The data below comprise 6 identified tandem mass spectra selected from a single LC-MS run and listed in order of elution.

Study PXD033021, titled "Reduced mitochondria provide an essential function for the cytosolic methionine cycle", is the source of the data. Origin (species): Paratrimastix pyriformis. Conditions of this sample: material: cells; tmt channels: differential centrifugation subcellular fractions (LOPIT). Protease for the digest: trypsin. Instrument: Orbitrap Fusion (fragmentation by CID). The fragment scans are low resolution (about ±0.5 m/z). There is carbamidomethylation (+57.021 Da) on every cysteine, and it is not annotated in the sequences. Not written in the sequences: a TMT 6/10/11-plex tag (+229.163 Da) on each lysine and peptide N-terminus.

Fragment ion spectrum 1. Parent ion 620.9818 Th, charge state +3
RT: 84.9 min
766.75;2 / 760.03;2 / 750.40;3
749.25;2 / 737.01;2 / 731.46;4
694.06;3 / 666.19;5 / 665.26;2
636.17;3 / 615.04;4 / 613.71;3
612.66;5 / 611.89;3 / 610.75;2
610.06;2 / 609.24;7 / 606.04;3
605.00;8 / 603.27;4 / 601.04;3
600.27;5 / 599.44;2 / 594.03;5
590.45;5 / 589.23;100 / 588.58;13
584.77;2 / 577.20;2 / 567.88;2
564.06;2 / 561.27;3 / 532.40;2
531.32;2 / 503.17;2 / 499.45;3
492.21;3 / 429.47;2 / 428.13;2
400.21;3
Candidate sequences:
  QQIQYGGYYMGPAR [0.90]
Fragment matches:
y4: 400.21
b3: 599.44
y5: 531.32

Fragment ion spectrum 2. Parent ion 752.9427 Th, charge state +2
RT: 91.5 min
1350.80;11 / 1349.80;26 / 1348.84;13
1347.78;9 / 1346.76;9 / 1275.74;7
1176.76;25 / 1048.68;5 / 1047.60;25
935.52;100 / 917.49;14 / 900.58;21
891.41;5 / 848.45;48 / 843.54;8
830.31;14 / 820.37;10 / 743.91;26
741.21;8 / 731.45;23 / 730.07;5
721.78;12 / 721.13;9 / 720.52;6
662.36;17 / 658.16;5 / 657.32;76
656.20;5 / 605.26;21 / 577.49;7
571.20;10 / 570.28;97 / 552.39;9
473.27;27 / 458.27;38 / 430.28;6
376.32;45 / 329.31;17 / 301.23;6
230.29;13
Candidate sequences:
  VEFGSVSPPK [0.99]
Fragment matches:
b7: 935.52
y3: 570.28
y4: 657.32
b6: 848.45
y1: 376.32
b2: 458.27
y2: 473.27
precursor-H2O++: 743.91
y8: 1047.60
y9: 1176.76
b5-H2O: 731.45
y7: 900.58
b3: 605.26
b4: 662.36
b1: 329.31
b7-H2O: 917.49
b6-H2O: 830.31
a6: 820.37
y3 isotope: 571.20
y3-H2O: 552.39
y6: 843.54
a3: 577.49
a2: 430.28
a1: 301.23
y8 isotope: 1048.68
y4 isotope: 658.16

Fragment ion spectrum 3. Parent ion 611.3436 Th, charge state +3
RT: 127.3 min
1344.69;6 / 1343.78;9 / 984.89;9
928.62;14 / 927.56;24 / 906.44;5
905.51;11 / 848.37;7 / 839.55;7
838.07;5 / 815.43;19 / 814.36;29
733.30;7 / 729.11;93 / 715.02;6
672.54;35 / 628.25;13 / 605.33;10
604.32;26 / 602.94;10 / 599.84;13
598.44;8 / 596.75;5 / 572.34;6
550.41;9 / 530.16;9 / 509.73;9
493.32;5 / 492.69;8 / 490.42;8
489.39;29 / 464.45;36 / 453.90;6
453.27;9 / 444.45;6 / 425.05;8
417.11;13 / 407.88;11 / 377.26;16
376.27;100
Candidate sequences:
  VIGEWIGDEDLK [0.99]
Fragment matches:
y1: 376.27
b11++: 729.11
b6++: 464.45
b10++: 672.54
b5: 814.36
y2: 489.39
y3: 604.32
b6: 927.56
b5 isotope: 815.43
y1 isotope: 377.26
b6 isotope: 928.62
b4: 628.25
y6: 905.51
b5++: 407.88
y3 isotope: 605.33
y8++: 602.94
b10: 1343.78
b8++: 550.41
y7++: 509.73
y6++: 453.27
b7++: 492.69
y5++: 425.05
y2 isotope: 490.42
y5: 848.37
y4: 733.30
b10 isotope: 1344.69
y6-H2O++: 444.45
y6 isotope: 906.44

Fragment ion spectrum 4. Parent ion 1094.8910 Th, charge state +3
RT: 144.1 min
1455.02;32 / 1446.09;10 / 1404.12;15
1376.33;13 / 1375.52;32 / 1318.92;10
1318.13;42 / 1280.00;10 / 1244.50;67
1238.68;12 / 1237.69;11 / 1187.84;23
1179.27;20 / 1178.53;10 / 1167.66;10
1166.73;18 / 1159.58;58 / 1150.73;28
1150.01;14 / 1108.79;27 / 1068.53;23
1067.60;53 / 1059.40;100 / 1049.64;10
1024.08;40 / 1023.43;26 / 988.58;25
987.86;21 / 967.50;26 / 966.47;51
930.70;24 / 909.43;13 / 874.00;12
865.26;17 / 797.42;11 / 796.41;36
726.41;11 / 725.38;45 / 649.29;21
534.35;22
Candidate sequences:
  CHVVPCDVTNYTALDAAVTGLFDGTK [0.99]
Fragment matches:
b17++: 1059.40
b21++: 1244.50
y8: 1067.60
y7: 966.47
b4: 725.38
b22++: 1318.13
y5: 796.41
b23++: 1375.52
b18++: 1108.79
y7 isotope: 967.50
b16++: 1023.43
b14++: 930.70
b20++: 1187.84
y8 isotope: 1068.53
y3: 534.35
b15++: 987.86
y4 or b9++: 649.29
y9: 1166.73
b24++: 1404.12
b19-H2O++: 1150.01
y6: 909.43
b13++: 874.00
y5 isotope: 797.42
y10: 1237.69
b4 isotope: 726.41
y9 isotope: 1167.66
b8-H2O or b20-H2O++: 1178.53
y22++: 1280.00

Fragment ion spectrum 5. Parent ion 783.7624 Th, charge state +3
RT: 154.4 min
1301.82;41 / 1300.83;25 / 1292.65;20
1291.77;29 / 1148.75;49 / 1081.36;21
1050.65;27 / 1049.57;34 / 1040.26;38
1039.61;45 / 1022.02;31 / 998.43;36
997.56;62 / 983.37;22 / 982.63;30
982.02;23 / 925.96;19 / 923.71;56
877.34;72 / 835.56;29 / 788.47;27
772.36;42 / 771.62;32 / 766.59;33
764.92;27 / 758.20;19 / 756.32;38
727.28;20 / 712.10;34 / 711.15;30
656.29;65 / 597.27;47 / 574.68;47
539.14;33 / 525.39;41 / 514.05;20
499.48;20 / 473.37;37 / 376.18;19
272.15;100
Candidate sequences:
  LALEMPISTDPLQNPLDPR [0.90]
Fragment matches:
y2: 272.15
b14++: 877.34
b4: 656.29
b7: 997.56
y5: 597.27
b17++: 1039.61
y9++: 525.39
b12++: 756.32
b7 isotope: 998.43
y9: 1049.57
y6: 711.15
y9 isotope: 1050.65
b10: 1300.83
b16++: 982.02
b7++ or a3: 499.48
b15++: 925.96

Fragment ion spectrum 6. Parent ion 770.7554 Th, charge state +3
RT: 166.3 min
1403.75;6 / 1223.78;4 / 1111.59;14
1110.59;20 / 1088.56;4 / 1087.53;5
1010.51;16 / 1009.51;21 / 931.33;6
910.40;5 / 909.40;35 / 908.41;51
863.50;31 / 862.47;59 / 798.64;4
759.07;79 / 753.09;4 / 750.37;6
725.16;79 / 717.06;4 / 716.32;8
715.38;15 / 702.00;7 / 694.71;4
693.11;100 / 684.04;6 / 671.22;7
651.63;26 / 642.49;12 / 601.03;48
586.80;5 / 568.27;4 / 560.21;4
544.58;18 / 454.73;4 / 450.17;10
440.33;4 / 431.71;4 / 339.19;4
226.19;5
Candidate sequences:
  AAPVFFPQITTPFDVGAFR [0.90]
Fragment matches:
b11-H2O++: 693.11
y13++: 725.16
b6: 862.47
y8: 908.41
b9++: 601.03
y8 isotope: 909.40
b6 isotope: 863.50
b10++: 651.63
y9: 1009.51
y10: 1110.59
b8++: 544.58
y9 isotope: 1010.51
b5: 715.38
y10 isotope: 1111.59
b10-H2O++: 642.49
y4: 450.17
b5 isotope: 716.32
b11++: 702.00
b12++: 750.37
b8: 1087.53
y14++: 798.64
b8 isotope: 1088.56
y11: 1223.78
b6++: 431.71
y8++: 454.73
b4: 568.27